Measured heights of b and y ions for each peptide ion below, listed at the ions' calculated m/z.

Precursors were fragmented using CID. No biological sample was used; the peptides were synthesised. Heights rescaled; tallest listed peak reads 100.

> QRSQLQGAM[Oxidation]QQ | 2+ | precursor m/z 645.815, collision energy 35
275.14 11 y2
285.17 5 b2
422.17 49 y3
493.21 16 y4
500.26 11 b4
550.23 100 y5
572.78 35 b10^2+
581.79 11 y10^2+
613.34 32 b5
678.29 30 y6
741.40 76 b6
791.37 14 y7
869.46 32 b8
1006.46 5 y9
1016.49 32 b9
1144.55 30 b10

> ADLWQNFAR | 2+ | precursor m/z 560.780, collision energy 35
175.12 8 y1
187.07 2 b2
246.16 18 y2
300.16 23 b3
393.22 18 y3
411.21 20 y6^2+
467.75 88 y7^2+
486.23 34 b4
507.27 58 y4
525.26 4 y8^2+
614.29 20 b5
635.33 100 y5
728.34 6 b6
821.41 66 y6
875.40 9 b7
934.49 8 y7
946.44 8 b8

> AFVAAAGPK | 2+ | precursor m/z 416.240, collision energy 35
219.11 43 b2
244.17 2 y2
301.19 7 y3
307.19 7 y7^2+
318.18 23 b3
372.22 5 y4
380.72 4 y8^2+
389.22 6 b4
443.26 10 y5
460.26 4 b5
514.30 48 y6
531.29 6 b6
588.31 2 b7
613.37 100 y7

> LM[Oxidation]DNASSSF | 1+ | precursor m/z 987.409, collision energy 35
340.15 3 y3
376.15 15 b3
427.18 5 y4
490.20 19 b4
498.22 10 y5
561.23 100 b5
612.26 16 y6
648.27 55 b6
727.29 42 y7
735.30 46 b7
822.33 55 b8
874.32 6 y8

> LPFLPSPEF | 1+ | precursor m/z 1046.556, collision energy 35
358.21 11 b3
392.18 55 y3
471.30 15 b4
479.21 2 y4
568.35 7 b5
576.27 100 y5
655.38 22 b6
689.35 17 y6
752.43 2 b7
836.42 7 y7
881.48 24 b8
933.47 10 y8

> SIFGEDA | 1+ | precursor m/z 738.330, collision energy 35
334.12 17 y3
348.19 5 b3
391.15 7 y4
405.21 3 b4
534.26 31 b5
538.21 100 y5
649.28 52 b6
651.30 1 y6

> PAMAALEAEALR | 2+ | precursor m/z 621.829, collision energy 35
288.20 8 y2
300.14 21 b3
359.24 21 y3
371.17 25 b4
401.23 1 y7^2+
442.21 43 b5
488.28 30 y4
537.78 7 y10^2+
555.30 43 b6
559.32 55 y5
573.30 3 y11^2+
684.34 28 b7
688.36 95 y6
755.38 18 b8
801.45 100 y7
872.48 86 y8
884.42 15 b9
943.52 57 y9
955.46 12 b10
1068.54 8 b11
1074.56 50 y10
1145.60 10 y11

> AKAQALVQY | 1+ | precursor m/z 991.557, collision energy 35
310.14 1 y2
399.24 4 b4
409.21 2 y3
470.27 5 b5
522.29 4 y4
583.36 28 b6
593.33 3 y5
682.42 100 b7
721.39 3 y6
792.43 22 y7
810.48 63 b8
920.52 1 y8

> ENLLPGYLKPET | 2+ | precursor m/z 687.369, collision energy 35
244.09 3 b2
346.16 8 y3
357.18 17 b3
452.74 10 y8^2+
470.26 17 b4
474.26 7 y4
509.28 2 y9^2+
514.79 3 b9^2+
563.32 2 b10^2+
565.83 2 y10^2+
567.31 1 b5
587.34 11 y5
624.34 3 b6
627.84 22 b11^2+
750.40 2 y6
787.40 3 b7
807.42 3 y7
900.48 6 b8
904.48 100 y8
1017.56 6 y9
1028.58 8 b9
1130.65 2 y10

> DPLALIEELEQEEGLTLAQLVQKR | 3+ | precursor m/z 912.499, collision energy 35
326.17 5 b3
397.21 10 b4
510.29 19 b5
613.88 2 y11^2+
623.38 19 b6
678.40 4 y12^2+
742.93 9 y13^2+
752.42 10 b7
771.48 1 y6
806.95 15 y14^2+
842.52 1 y7
871.48 40 y15^2+
881.46 11 b8
928.02 22 y16^2+
992.54 40 y17^2+
994.55 12 b9
1057.06 100 y18^2+
1113.60 80 y19^2+
1123.59 6 b10
1170.14 67 y20^2+
1205.66 25 y21^2+
1251.65 1 b11

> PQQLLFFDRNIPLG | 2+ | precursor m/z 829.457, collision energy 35
286.18 24 y3
354.18 6 b3
399.26 1 y4
467.26 6 b4
573.31 2 b9^2+
580.35 6 b5
630.33 19 b10^2+
669.40 10 y6
686.87 26 b11^2+
727.41 8 b6
735.40 20 b12^2+
784.43 11 y7
791.94 13 b13^2+
874.48 3 b7
931.50 16 y8
989.51 6 b8
1078.57 23 y9
1145.61 2 b9
1191.65 10 y10
1259.65 4 b10
1304.74 5 y11
1372.74 100 b11
1432.79 6 y12

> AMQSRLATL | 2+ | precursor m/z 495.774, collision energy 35
203.08 9 b2
233.15 55 y2
304.19 6 y3
331.14 6 b3
379.70 3 b7^2+
394.73 40 y7^2+
417.27 12 y4
418.18 6 b4
430.23 71 b8^2+
460.26 8 y8^2+
573.37 5 y5
574.28 23 b5
660.40 22 y6
687.36 18 b6
758.40 100 b7
788.46 32 y7
859.45 26 b8

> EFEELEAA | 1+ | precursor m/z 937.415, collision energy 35
406.16 2 b3
532.26 1 y5
535.20 3 b4
648.29 12 b5
661.30 1 y6
777.33 48 b6
808.37 1 y7
848.37 100 b7